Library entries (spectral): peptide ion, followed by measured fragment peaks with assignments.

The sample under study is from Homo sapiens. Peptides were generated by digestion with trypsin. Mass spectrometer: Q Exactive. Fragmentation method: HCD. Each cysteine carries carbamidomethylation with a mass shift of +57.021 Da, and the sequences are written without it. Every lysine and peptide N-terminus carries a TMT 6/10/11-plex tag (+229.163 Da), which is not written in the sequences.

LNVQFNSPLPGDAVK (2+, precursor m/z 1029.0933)
• 138.055(12%)
• 173.150(6%)
• 204.087(4%)
• 230.170(92%) cleaved tag
• 248.180(14%)
• 270.107(4%) PGD internal
• 315.259(22%) a1
• 341.145(16%) PGDA internal
• 343.254(32%) b1
• 376.276(87%) y1
• 412.218(10%) NSPL internal
• 457.297(65%) b2
• 475.343(21%) y2
• 528.371(35%) a3
• 546.382(80%) y3
• 556.365(39%) b3
• 573.391(9%)
• 656.430(17%) a4
• 684.424(56%) b4
• 718.432(4%) y5
• 786.450(4%)
• 803.498(10%) a5
• 814.472(4%) b5-NH3
• 815.483(100%) y6
• 831.492(19%) b5
• 945.535(37%) b6
• 1004.576(6%) a7
• 1014.559(4%) b7-H2O
• 1020.077(4%)
• 1020.582(11%) prec-NH3++
• 1025.620(26%) y8
• 1032.565(29%) b7
• 1112.647(14%) y9
• 1214.712(6%) a9
• 1226.693(12%) y10
• 1242.698(20%) b9
• 1374.767(4%)
• 1511.808(6%) b12
• 1512.801(11%)
• 1901.040(4%)
Reliability: 99%

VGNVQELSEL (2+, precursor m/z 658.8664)
• 120.081(11%)
• 132.102(7%) y1
• 175.119(8%)
• 183.113(6%)
• 189.087(16%) SE-CO internal
• 197.129(18%)
• 199.072(6%) SE-H2O internal
• 217.082(20%) SE internal
• 225.124(12%)
• 230.170(43%) cleaved tag
• 240.098(7%) QE-H2O internal
• 241.082(11%)
• 243.134(25%) y2-H2O
• 248.181(32%)
• 258.109(12%) QE internal
• 277.679(11%)
• 294.145(6%)
• 300.190(13%)
• 301.244(7%) a1
• 312.155(7%)
• 329.239(14%) b1
• 343.255(7%)
• 376.276(16%)
• 386.260(8%) b2
• 428.741(7%)
• 447.313(7%)
• 472.309(9%) a3
• 500.304(100%) b3
• 528.335(6%)
• 571.377(32%) a4
• 599.372(60%) b4
• 616.398(9%)
• 652.840(7%)
• 653.341(8%)
• 699.436(9%) a5
• 727.431(56%) b5
• 828.479(19%) a6
• 856.474(66%) b6
• 969.556(6%) b7
• 1038.578(6%) b8-H2O
Reliability: 99%

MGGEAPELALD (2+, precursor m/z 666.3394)
• 120.081(3%)
• 136.076(4%)
• 157.133(10%) LA-CO internal
• 169.097(3%) AP internal
• 185.128(7%) LA internal
• 199.108(7%) PE-CO internal
• 227.103(26%) PE internal
• 230.170(12%) cleaved tag
• 240.134(4%)
• 247.128(10%) y2
• 248.180(7%)
• 298.140(3%) EAP internal
• 312.118(2%)
• 328.114(5%)
• 338.169(4%)
• 340.187(6%) PEL internal
• 361.210(5%) b1
• 376.276(12%)
• 411.223(2%) APEL internal
• 411.758(4%)
• 418.232(2%) b2
• 454.304(3%)
• 468.301(3%)
• 475.254(6%) b3
• 489.359(5%)
• 523.342(4%)
• 576.301(9%) a4
• 602.443(4%)
• 604.296(39%) b4
• 618.377(2%)
• 647.338(14%) a5
• 657.320(4%) b5-H2O
• 675.333(81%) b5
• 772.385(5%) b6
• 873.434(18%) a7
• 900.425(3%)
• 901.428(100%) b7
• 986.516(4%) a8
• 1014.512(14%) b8
• 1085.547(6%) b9
Reliability: 99%

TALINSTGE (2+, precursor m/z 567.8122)
• 120.081(7%)
• 136.076(7%)
• 148.060(11%) y1
• 159.076(6%) TG internal
• 170.045(8%)
• 171.076(4%)
• 175.119(5%)
• 184.072(8%)
• 187.072(6%) y2-H2O
• 205.082(16%) y2
• 219.149(4%)
• 228.134(4%) IN internal
• 230.170(26%) cleaved tag
• 248.181(17%)
• 267.108(3%)
• 331.218(10%) b1
• 365.238(4%)
• 374.259(5%) a2
• 376.276(11%)
• 402.255(40%) b2
• 406.247(4%)
• 433.298(3%)
• 435.580(3%)
• 435.777(3%)
• 449.776(9%)
• 487.344(11%) a3
• 490.318(12%)
• 504.307(4%)
• 514.332(3%)
• 515.339(100%) b3
• 518.305(4%)
• 546.816(4%)
• 600.428(6%) a4
• 628.423(46%) b4
• 645.449(4%)
• 714.472(3%) a5
• 742.466(21%) b5
• 801.504(3%) a6
• 811.488(8%) b6-H2O
• 829.500(5%) b6
Reliability: 99%

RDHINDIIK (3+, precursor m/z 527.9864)
• 215.160(6%)
• 230.170(44%) cleaved tag
• 251.152(28%) b2++
• 273.211(5%)
• 297.170(17%)
• 311.169(20%) b3-NH3++
• 319.682(27%) b3++
• 343.161(5%) IND internal
• 345.196(17%)
• 362.227(25%)
• 376.275(65%) y1
• 424.730(6%) b5-NH3++
• 429.313(6%)
• 433.246(23%) b5++
• 433.742(6%)
• 447.313(11%)
• 454.765(23%)
• 481.750(17%) b6-H2O++
• 482.245(31%) b6-NH3++
• 484.270(27%) b2-NH3
• 489.359(72%) y2
• 490.758(100%) b6++
• 501.299(26%) b2
• 508.259(6%)
• 546.381(6%)
• 602.443(39%) y3
• 607.329(5%)
• 621.330(34%) b3-NH3
• 638.357(9%) b3
• 709.443(5%)
• 712.910(11%)
• 713.416(12%)
• 714.413(12%)
• 714.918(15%)
• 717.469(10%) y4
• 831.512(27%) y5
• 896.510(13%)
• 897.512(13%)
• 899.515(14%)
• 980.508(15%) b6
Reliability: 98%